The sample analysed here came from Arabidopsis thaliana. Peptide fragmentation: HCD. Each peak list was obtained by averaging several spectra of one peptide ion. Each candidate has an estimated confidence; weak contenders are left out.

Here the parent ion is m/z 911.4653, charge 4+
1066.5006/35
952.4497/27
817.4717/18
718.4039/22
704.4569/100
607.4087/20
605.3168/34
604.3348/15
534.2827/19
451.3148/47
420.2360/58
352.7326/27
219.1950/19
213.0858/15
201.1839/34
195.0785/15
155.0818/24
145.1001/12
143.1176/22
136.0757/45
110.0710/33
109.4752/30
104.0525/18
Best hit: [+304.2054]-N[+0.9840]NAIVC[+57.0215]NIGHFDNEIDMLGLETYPGVK[+304.2054] [0.65] or [+304.2054]-NN[+0.9840]AIVC[+57.0215]NIGHFDNEIDMLGLETYPGVK[+304.2054] [0.20]
The peaks do not settle the modification site.
Assignments (top candidate): 451.31 = y1, 607.41 = y3, 704.46 = y4, 352.73 = y4 2+, 420.24 = b1, 534.28 = b2, 605.32 = b3, 718.40 = b4, 817.47 = b5, 952.45 = b14 2+, 1066.50 = b16 2+, 155.08 = internal-PG, 104.05 = immonium M, 110.07 = immonium H, 136.08 = immonium Y